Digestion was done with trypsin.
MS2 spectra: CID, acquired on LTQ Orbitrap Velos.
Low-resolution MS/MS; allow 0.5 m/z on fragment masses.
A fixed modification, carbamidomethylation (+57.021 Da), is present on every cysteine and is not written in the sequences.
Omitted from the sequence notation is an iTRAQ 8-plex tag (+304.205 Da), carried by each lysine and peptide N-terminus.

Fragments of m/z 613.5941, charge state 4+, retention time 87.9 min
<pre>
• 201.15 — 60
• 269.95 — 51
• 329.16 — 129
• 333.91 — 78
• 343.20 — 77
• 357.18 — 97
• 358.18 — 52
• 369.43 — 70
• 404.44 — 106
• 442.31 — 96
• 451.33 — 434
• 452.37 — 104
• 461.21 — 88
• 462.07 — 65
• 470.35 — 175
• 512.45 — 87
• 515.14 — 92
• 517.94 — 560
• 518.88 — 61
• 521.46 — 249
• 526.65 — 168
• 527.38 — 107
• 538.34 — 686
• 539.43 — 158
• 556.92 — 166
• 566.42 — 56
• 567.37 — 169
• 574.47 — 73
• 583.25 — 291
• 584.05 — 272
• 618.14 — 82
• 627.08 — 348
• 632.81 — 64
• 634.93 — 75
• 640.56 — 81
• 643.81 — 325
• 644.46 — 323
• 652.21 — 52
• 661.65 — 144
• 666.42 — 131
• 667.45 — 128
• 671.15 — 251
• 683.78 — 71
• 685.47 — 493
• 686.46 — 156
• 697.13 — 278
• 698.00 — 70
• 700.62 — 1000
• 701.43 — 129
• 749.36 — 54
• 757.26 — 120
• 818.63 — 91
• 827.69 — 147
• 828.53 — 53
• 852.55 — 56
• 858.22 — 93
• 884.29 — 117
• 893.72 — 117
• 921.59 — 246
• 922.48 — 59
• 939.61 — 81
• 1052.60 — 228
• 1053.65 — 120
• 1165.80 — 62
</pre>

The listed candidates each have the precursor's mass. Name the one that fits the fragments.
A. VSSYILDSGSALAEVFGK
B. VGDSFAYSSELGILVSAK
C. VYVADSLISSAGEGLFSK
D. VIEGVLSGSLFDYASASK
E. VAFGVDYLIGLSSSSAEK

Answer: C (VYVADSLISSAGEGLFSK). The b and y ions that match come to 4 for A, 3 for B, 19 for C, 5 for D and 6 for E.

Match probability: 0.99
What each peak is: {"y3++": 343.20, "b1+": 404.44, "y1+": 451.33, "y1+ isotope": 452.37, "y7++": 521.46, "y2+": 538.34, "y2+ isotope": 539.43, "y8++": 556.92, "b2+": 567.37, "b9++": 627.08, "y10-H2O++": 634.93, "y10++": 643.81, "b3+": 666.42, "y3+": 685.47, "y3+ isotope": 686.46, "b11-H2O++": 697.13, "y11++": 700.62, "y12++": 757.26, "b14-H2O++": 818.63, "b14++": 827.69, "b5+": 852.55, "y14++": 858.22, "y15++": 893.72, "b6-H2O+": 921.59, "b6-H2O+ isotope": 922.48, "b6+": 939.61, "b7+": 1052.60, "b7+ isotope": 1053.65, "b8+": 1165.80}